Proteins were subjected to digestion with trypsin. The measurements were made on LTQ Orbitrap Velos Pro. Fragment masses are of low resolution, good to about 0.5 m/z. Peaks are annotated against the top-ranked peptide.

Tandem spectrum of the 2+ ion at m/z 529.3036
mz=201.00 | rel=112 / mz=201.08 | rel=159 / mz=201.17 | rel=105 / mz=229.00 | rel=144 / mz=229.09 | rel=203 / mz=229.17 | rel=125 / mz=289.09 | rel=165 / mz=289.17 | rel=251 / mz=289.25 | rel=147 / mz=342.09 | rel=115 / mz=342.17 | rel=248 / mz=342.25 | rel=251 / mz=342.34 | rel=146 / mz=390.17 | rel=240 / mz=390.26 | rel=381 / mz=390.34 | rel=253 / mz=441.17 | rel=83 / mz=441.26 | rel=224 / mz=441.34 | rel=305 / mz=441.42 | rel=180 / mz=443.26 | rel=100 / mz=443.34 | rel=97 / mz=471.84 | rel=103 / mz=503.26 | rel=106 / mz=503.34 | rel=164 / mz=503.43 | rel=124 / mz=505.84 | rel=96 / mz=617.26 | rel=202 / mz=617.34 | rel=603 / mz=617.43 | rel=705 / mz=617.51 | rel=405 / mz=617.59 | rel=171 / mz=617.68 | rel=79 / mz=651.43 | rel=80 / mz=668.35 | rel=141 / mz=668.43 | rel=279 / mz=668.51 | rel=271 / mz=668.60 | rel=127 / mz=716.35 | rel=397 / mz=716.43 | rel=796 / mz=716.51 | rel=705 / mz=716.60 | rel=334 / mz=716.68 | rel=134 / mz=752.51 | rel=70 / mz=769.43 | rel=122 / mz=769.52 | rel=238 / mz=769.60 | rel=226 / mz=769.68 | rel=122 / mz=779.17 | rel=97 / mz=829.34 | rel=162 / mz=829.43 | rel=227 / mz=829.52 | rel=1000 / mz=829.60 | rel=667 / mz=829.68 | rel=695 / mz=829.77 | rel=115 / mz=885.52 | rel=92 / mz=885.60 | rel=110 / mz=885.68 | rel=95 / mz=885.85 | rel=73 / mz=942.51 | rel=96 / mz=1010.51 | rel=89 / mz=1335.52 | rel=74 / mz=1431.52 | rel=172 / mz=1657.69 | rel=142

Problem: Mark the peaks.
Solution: 201.08 (a2) | 229.09 (b2) | 289.17 (y3) | 342.25 (b3) | 390.26 (y4) | 441.34 (b4) | 471.84 (y9++) | 503.34 (y5) | 617.43 (y6) | 651.43 (b6-NH3) | 668.43 (b6) | 716.43 (y7) | 752.51 (b7-NH3) | 769.52 (b7) | 829.52 (y8) | 942.51 (y9)

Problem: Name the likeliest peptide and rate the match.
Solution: DIIVNITGGR
Reliability: 0.99
Close rivals: nothing close